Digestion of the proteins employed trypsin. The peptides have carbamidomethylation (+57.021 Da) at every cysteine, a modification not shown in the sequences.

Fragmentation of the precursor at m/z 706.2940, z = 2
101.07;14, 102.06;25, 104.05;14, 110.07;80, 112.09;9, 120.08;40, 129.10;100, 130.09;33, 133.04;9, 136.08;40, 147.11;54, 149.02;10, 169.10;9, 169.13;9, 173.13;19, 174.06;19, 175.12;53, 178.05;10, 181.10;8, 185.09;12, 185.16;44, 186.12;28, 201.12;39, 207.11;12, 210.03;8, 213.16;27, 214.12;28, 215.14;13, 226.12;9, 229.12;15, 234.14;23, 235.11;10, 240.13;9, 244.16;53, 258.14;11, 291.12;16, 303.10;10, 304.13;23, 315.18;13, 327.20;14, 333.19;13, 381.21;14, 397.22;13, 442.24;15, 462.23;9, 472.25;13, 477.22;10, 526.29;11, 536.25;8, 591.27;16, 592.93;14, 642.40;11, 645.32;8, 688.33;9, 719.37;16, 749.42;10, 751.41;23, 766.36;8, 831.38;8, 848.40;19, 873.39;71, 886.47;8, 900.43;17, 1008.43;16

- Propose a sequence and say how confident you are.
  (ac)-METCEKEEASR
Estimated probability: 99%
Alternatives: -

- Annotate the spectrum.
  102.06: immonium E, 104.05: immonium M, 112.09: immonium R-NH3, 133.04: immonium C(cam), 174.06: b1, 175.12: y1, 303.10: b2, 315.18: y3-H2O, 333.19: y3, 462.23: y4, 591.27: y5, 719.37: y6, 831.38: y7-NH3, 848.40: y7

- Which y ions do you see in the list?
  y1, y3, y4, y5, y6 and y7.

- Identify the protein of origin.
  Thymidylate synthase (G4V8Q8), residues 1 to 11.

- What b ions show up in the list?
  b1 and b2.